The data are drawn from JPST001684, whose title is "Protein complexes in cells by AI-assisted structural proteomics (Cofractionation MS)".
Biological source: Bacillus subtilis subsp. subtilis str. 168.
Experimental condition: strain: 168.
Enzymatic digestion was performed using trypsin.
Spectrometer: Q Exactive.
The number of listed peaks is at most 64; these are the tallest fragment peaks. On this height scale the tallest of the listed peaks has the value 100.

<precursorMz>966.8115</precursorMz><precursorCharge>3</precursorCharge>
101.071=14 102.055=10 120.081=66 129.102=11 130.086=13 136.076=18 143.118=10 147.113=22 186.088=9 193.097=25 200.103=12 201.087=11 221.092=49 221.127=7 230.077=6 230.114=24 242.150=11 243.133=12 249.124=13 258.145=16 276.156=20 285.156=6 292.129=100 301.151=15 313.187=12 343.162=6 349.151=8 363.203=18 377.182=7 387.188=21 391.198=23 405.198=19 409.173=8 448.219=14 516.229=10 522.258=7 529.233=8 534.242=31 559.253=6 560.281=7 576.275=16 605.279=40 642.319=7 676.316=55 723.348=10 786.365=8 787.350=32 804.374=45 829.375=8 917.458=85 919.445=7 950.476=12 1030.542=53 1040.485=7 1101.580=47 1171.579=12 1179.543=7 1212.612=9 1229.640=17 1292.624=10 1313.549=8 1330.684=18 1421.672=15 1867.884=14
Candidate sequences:
#1 GYAVGQFNLNN(deam)LEFTQAILQAAEEEK, 0.55
#2 GYAVGQFNLN(deam)NLEFTQAILQAAEEEK, 0.40
Protein match: Probable fructose-bisphosphate aldolase (fbaA, P13243) | Protein positions: 17-42
Peak annotations for the first candidate:
101.071=14(imm(Q)) 102.055=10(imm(E)) 120.081=66(imm(F)) 129.102=11(y1-H2O) 130.086=13(y1-NH3) 136.076=18(imm(Y)) 143.118=10(none) 147.113=22(y1) 186.088=9(GQ internal) 193.097=25(a2) 200.103=12(QA internal) 201.087=11(AE internal) 221.092=49(b2) 221.127=7(FT-CO internal) 230.077=6(NN(deam) internal) 230.114=24(TQ internal) 242.150=11(LQ internal) 243.133=12(LE internal) 249.124=13(FT internal) 258.145=16(y2-H2O) 276.156=20(y2) 285.156=6(VGQ internal) 292.129=100(b3) 301.151=15(TQA internal) 313.187=12(QAI internal) 343.162=6(LNN(deam) internal) 349.151=8(none) 363.203=18(a4) 377.182=7(FTQ internal) 387.188=21(y3-H2O) 391.198=23(b4) 405.198=19(y3) 409.173=8(none) 448.219=14(b5) 516.229=10(y4-H2O) 522.258=7(none) 529.233=8(none) 534.242=31(y4) 559.253=6(b6-NH3) 560.281=7(none) 576.275=16(b6) 605.279=40(y5) 642.319=7(none) 676.316=55(y6) 723.348=10(b7) 786.365=8(y7-H2O) 787.350=32(y7-NH3) 804.374=45(y7) 829.375=8(none) 917.458=85(y8) 919.445=7(none) 950.476=12(b9) 1030.542=53(y9) 1040.485=7(none) 1101.580=47(y10) 1171.579=12(none) 1179.543=7(b11) 1212.612=9(y11-NH3) 1229.640=17(y11) 1292.624=10(b12) 1313.549=8(none) 1330.684=18(y12) 1421.672=15(b13) 1867.884=14(none)